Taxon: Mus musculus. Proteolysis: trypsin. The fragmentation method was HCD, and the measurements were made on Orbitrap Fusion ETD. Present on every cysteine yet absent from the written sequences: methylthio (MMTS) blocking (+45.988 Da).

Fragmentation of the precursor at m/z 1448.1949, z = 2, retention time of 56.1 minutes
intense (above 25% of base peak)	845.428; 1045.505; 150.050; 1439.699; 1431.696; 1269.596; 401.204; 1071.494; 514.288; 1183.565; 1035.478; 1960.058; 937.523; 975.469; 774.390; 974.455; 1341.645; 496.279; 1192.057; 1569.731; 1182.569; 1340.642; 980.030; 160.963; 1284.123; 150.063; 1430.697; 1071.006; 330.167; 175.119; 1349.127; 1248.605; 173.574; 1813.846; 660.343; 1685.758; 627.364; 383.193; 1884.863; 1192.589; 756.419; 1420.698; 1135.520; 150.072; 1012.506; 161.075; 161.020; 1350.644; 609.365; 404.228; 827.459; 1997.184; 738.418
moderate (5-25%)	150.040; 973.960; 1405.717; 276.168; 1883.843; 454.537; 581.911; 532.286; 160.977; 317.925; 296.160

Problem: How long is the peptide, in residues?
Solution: 27 residues in total.

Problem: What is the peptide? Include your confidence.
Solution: SIEALLEAGQAQDTQASHAEANQQQTR [firm]

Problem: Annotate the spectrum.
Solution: y_1 175.119 | y_2 276.168 | b_3 330.167 | b_4-H2O 383.193 | b_4 401.204 | y_3 404.228 | b_5-H2O 496.279 | b_5 514.288 | y_4 532.286 | b_6-H2O 609.365 | b_6 627.364 | y_5 660.343 | b_7 756.419 | y_6 774.390 | b_8 827.459 | y_7 845.428 | y_8 974.455 | y_9 1045.505 | y_10 1182.569 | y_10+i 1183.565 | y_11 1269.596 | y_12 1340.642 | y_12+i 1341.645 | parent-NH3²⁺ 1439.699 | y_14 1569.731 | y_17 1883.843

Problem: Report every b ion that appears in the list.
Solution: b3, b4, b5, b6, b7 and b8.

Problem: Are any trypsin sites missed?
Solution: Count: 0.

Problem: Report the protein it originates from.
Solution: Ribosome-binding protein 1 (Rrbp1, Q99PL5), residues 1162 to 1188 (not unique: other genes encoding it, 1).

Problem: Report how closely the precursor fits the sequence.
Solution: By calculation the m/z is 1448.1950, which means an error of -0.1 ppm.